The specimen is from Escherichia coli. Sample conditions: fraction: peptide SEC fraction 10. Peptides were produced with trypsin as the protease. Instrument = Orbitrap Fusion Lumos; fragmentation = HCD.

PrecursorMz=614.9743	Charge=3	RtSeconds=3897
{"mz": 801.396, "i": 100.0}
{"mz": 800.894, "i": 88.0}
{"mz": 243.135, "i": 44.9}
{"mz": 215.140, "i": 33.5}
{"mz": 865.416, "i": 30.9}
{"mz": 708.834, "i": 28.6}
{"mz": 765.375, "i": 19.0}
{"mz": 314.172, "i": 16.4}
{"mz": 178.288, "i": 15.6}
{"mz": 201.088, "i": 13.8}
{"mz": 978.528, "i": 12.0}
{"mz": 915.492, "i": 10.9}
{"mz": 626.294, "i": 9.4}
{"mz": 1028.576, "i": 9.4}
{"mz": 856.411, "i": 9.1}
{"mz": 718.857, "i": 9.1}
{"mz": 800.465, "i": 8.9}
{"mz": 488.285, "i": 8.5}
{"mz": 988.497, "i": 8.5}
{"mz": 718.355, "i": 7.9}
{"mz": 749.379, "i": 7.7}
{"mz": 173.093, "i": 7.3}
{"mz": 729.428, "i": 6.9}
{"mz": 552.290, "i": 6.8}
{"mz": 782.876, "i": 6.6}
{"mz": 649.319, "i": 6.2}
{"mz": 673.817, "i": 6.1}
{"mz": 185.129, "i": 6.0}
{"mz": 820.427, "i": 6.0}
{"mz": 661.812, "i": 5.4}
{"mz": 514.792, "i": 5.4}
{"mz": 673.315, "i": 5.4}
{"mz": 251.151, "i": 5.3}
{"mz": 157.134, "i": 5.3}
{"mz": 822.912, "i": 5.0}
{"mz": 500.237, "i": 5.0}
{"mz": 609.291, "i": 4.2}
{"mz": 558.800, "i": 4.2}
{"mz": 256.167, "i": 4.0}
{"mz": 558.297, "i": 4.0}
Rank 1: IEALAEDFSDKHHALF - strong, 90%
Chemical formula: C84H123N21O26
Theoretical neutral mass: 1841.8948 Da
Precursor error: +3.4 ppm
Intensity explained: 71%
Cleavages seen: 6 of 15
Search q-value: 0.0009
From protein: Glutamine--fructose-6-phosphate aminotransferase [isomerizing] (glmS, Q8XEG2)
Residues: 455-470
Labelled peaks: internal AL-CO 157.134, internal EA-CO 173.093, internal AL 185.129, internal EA 201.088, a2+ 215.140, b2+ 243.135, internal ALA 256.167, b3+ 314.172, y11++ 673.315, y11++ 13C 673.817, y12++ 708.834, y13++ 765.375, b14++ 782.876, y14++ 800.894, y14++ 13C 801.396, y15-H2O++ 856.411, y15++ 865.416